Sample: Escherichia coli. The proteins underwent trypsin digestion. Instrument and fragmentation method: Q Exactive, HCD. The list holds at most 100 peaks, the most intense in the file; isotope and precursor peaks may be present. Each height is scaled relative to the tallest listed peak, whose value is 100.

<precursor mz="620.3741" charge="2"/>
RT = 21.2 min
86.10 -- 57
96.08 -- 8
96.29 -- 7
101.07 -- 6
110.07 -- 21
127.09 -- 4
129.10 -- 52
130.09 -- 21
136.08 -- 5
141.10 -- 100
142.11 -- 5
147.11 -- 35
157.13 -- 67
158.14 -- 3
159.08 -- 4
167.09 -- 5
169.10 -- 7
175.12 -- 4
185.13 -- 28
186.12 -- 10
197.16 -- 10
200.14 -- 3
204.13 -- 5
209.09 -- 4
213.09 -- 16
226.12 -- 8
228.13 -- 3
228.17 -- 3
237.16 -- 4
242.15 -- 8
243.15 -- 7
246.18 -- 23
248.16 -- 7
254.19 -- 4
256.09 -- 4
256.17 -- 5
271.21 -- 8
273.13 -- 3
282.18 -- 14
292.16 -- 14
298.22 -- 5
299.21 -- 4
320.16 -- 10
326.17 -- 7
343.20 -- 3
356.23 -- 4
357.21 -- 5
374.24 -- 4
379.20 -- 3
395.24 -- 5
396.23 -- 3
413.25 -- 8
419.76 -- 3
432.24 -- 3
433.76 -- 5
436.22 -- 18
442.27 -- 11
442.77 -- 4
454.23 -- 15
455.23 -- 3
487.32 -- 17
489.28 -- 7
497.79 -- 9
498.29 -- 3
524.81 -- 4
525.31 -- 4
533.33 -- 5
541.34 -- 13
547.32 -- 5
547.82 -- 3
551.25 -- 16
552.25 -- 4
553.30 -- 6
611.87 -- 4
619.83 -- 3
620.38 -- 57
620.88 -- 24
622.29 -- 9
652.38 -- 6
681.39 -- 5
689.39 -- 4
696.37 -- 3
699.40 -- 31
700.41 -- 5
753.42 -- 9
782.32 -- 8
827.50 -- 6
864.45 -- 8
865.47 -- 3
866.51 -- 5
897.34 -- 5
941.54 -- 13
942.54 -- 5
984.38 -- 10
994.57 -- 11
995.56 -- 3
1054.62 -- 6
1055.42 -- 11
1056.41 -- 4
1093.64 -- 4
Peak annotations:
147.11	y_1 +K
246.18	y_2 +V
374.24	y_3 +Q
487.32	y_4 +L
699.40	y_6 +PD
827.50	y_7 +K
941.54	y_8 +N
1054.62	y_9 +L
186.12	b_1 +(cam)-K
299.21	b_2 +L
413.25	b_3 +N
541.34	b_4 +K
753.42	b_6 +PD
866.51	b_7 +L
433.76	b_7++
994.57	b_8 +Q
497.79	b_8++
1093.64	b_9 +V
547.32	b_9++
129.10	y_1-H2O
130.09	y_1-NH3
228.17	y_2-H2O
356.23	y_3-H2O
357.21	y_3-NH3
681.39	y_6-H2O
282.18	b_2-NH3
395.24	b_3-H2O
396.23	b_3-NH3
489.28	b_8-NH3++
271.21	a_2
611.87	p-NH3++
620.38	p++
326.17	int. PDL
454.23	int. PDLQ
553.30	int. PDLQV
86.10	imm(L/I)
101.07	imm(Q)
455.23	int. PDLQ isotope
498.29	b_8++ isotope
547.82	b_9++ isotope
620.88	p++ isotope
700.41	y_6 isotope
942.54	y_8 isotope
995.56	b_8 isotope
Call: (cam)-KLNKPDLQVK
Certainty: 0.65
Competing matches: K(cam)LNKPDLQVK, probability 0.25
Positional isomers that this scan does not fully resolve.
Source protein: Glutamate/aspartate import solute-binding protein (gltI, P37902)
Protein positions: 80-89
Organism: Escherichia coli
Neutral mass: 1238.734 Da